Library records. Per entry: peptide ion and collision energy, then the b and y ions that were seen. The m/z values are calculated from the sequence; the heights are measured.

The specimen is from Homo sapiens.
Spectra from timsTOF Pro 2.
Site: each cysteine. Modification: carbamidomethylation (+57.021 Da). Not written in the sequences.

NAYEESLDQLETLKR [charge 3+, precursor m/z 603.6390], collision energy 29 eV
* 303.214,3 [y(2)]
* 349.151,11 [b(3)]
* 380.240,5 [y(6)++]
* 416.298,15 [y(3)]
* 444.269,8 [y(7)++]
* 478.193,7 [b(4)]
* 501.783,16 [y(8)++]
* 517.346,14 [y(4)]
* 558.325,11 [y(9)++]
* 601.841,11 [y(10)++]
* 607.236,5 [b(5)]
* 646.388,53 [y(5)]
* 666.362,57 [y(11)++]
* 694.268,3 [b(6)]
* 730.883,89 [y(12)++]
* 759.472,21 [y(6)]
* 807.352,3 [b(7)]
* 812.415,100 [y(13)++]
* 817.899,6 [b(14)++]
* 847.933,12 [y(14)++]
* 887.531,23 [y(7)]
* 922.379,2 [b(8)]
* 1002.558,32 [y(8)]
* 1050.438,1 [b(9)]
* 1115.642,6 [y(9)]
* 1202.674,9 [y(10)]
* 1292.564,1 [b(11)]
* 1331.717,4 [y(11)]
* 1460.759,1 [y(12)]

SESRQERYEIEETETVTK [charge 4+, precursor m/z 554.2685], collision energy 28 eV
* 248.160,36 [y(2)]
* 448.277,67 [y(4)]
* 577.319,53 [y(5)]
* 583.265,58 [b(9)++]
* 639.807,52 [b(10)++]
* 678.367,100 [y(6)]
* 704.329,70 [b(11)++]
* 717.316,16 [b(6)]
* 768.850,13 [b(12)++]
* 807.409,26 [y(7)]
* 819.374,35 [b(13)++]
* 936.452,31 [y(8)]

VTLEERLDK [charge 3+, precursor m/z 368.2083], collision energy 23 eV
* 375.224,23 [y(3)]
* 451.751,40 [y(7)++]
* 478.756,48 [b(8)++]
* 502.275,33 [y(8)++]
* 531.325,29 [y(4)]
* 660.367,24 [y(5)]
* 789.410,100 [y(6)]
* 902.494,21 [y(7)]

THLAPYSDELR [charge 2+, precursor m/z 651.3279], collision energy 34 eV
* 239.114,31 [b(2)]
* 352.198,100 [b(3)]
* 423.235,48 [b(4)]
* 520.288,67 [b(5)]
* 532.273,71 [y(4)]
* 683.351,27 [b(6)]
* 770.383,71 [b(7)]
* 782.368,30 [y(6)]
* 879.421,83 [y(7)]
* 885.410,63 [b(8)]
* 950.458,43 [y(8)]
* 1014.453,54 [b(9)]
* 1063.542,42 [y(9)]